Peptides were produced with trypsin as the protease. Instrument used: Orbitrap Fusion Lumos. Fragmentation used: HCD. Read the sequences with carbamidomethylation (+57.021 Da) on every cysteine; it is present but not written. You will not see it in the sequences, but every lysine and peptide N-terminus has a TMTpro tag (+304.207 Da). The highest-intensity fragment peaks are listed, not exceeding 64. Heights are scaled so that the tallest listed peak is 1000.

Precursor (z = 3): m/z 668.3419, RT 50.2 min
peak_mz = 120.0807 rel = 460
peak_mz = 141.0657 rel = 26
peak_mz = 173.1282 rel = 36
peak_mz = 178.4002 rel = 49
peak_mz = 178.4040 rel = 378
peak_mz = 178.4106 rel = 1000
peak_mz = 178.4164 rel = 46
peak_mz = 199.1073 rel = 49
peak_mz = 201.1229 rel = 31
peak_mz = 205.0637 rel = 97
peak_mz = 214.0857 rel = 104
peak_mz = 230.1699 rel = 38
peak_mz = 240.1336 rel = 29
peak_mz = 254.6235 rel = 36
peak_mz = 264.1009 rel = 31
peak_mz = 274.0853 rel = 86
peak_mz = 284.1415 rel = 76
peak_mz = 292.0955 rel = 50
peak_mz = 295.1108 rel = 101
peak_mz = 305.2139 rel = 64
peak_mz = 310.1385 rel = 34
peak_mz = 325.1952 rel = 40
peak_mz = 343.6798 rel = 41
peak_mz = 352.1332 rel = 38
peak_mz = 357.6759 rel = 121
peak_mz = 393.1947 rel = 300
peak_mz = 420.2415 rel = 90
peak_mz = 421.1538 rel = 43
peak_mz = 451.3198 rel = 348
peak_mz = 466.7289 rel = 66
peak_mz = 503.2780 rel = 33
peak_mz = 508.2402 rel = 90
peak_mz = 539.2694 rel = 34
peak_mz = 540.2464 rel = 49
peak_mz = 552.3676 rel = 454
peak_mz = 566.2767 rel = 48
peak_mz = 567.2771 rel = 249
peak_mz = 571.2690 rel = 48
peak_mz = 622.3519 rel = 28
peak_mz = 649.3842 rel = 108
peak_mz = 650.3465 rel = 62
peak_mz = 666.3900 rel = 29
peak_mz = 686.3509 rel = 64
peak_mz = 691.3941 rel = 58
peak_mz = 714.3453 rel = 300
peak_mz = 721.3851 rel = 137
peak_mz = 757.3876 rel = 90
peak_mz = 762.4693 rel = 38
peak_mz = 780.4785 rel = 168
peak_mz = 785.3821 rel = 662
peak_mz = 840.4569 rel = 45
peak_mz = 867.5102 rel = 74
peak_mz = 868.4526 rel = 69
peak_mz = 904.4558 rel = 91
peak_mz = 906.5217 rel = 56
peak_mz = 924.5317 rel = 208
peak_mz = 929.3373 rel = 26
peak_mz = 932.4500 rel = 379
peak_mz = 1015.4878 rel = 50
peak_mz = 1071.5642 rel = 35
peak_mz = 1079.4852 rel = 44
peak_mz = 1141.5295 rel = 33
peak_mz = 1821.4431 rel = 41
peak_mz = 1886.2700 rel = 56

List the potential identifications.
{"DM[Oxidation]FAFM[Oxidation]GSLDTK": "very strong"}

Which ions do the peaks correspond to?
{"F immonium": 120.0807, "int SL-CO": 173.1282, "int SL": 201.1229, "int M[Oxidation]G": 205.0637, "int M[Oxidation]GS-H2O": 274.0853, "int M[Oxidation]GS": 292.0955, "int M[Oxidation]F": 295.1108, "whole tag": 305.2139, "y3-H2O++": 325.1952, "int FM[Oxidation]G": 352.1332, "b1+": 420.2415, "y1+": 451.3198, "b2-CH4SO+": 503.2780, "y2+": 552.3676, "b2+": 567.2771, "y3-H2O+": 649.3842, "b3-CH4SO+": 650.3465, "a3+": 686.3509, "b3+": 714.3453, "b4-CH4SO+": 721.3851, "a4+": 757.3876, "y4-H2O+": 762.4693, "y4+": 780.4785, "b4+": 785.3821, "y5+": 867.5102, "b5-CH4SO+": 868.4526, "a5+": 904.4558, "y6-H2O+": 906.5217, "y6+": 924.5317, "b5+": 932.4500, "b6-CH4SO+": 1015.4878, "y7+": 1071.5642, "b6+": 1079.4852}